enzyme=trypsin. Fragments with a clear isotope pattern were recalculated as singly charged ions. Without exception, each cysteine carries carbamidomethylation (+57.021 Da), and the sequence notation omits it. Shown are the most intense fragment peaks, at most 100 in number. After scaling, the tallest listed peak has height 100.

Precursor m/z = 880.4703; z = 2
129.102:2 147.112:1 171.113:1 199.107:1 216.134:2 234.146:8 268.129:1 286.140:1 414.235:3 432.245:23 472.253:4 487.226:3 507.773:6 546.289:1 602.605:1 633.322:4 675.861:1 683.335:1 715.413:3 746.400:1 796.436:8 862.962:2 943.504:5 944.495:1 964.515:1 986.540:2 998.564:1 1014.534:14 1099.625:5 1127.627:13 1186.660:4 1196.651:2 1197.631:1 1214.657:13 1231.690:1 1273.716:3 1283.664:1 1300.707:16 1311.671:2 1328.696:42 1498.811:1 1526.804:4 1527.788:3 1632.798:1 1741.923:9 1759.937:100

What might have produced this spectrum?
NTDRPVIFALSNPTSK
Conf.: 99%

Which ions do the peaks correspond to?
  1759.937 parent
  1328.696 b12
  432.245 y4
  1300.707 a12
  1014.534 b9
  1127.627 b10
  1214.657 b11
  796.436 b7
  234.146 y2
  507.773 b9++
  1099.625 a10
  943.504 b8
  1186.660 a11
  633.322 y6
  1526.804 b14
  472.253 b8++
  487.226 b4
  1273.716 y12
  715.413 y13++
  414.235 y4-H2O
  216.134 y2-H2O
  1196.651 b11-H2O
  129.102 y1-H2O
  986.540 a9
  1311.671 b12-NH3
  1197.631 b11-NH3
  964.515 y9
  199.107 int PT
  546.289 y5
  171.113 int PT-CO
  683.335 b6
  1498.811 a14
  286.140 int PTS
  268.129 int PTS-H2O
  746.400 y7
  147.112 y1

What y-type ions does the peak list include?
y1, y2, y4, y5, y6, y7, y9, y12 and y13.

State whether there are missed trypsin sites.
It has none.

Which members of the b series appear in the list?
b4, b6, b7, b8, b9, b10, b11, b12 and b14.